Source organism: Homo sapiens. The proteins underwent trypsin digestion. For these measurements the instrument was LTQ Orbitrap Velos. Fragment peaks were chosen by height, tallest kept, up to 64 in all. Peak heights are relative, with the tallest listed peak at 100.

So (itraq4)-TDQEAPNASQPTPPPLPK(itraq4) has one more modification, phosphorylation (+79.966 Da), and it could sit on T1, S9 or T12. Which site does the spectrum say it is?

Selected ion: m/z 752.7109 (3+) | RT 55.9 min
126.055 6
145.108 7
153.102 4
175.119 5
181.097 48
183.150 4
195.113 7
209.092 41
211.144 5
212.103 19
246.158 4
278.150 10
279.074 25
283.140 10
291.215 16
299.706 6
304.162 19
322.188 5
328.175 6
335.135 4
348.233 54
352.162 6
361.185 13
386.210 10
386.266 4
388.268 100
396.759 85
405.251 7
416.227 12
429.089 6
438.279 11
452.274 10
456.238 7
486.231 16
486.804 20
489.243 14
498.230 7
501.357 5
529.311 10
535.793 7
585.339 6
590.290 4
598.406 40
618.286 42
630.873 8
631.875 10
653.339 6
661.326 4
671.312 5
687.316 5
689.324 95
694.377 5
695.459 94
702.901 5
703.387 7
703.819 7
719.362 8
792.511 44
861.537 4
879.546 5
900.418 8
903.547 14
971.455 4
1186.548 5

Site: T12. Peptide: (itraq4)-TDQEAPNASQPT(ph)PPPLPK(itraq4). y(8) 2+ at 535.793 and b(10) at 1186.548: consistent with T12, not with S9. It is T12, and not T1, that fits b(3) at 489.243, b(4) at 618.286 and b(5) at 689.324.

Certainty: firm
What each peak is:
- 291.215: y(1)
- 388.268: y(2)
- 501.357: y(3)
- 598.406: y(4)
- 299.706: y(4) 2+
- 695.459: y(5)
- 348.233: y(5) 2+
- 792.511: y(6)
- 396.759: y(6) 2+
- 535.793: y(8) 2+
- 246.158: b(1)
- 361.185: b(2)
- 489.243: b(3)
- 618.286: b(4)
- 689.324: b(5)
- 900.418: b(7)
- 971.455: b(8)
- 1186.548: b(10)
- 438.279: y(7)-H3PO4 2+
- 486.804: y(8)-H3PO4 2+
- 671.312: b(5)-H2O
- 590.290: a(4)
- 661.326: a(5)
- 183.150: int. PL-CO
- 195.113: int. PP
- 211.144: int. PL
- 212.103: int. PN
- 279.074: int. PT(ph)
- 283.140: int. APN
- 405.251: int. PPPL
- 498.230: int. PNASQ
- 145.108: intact tag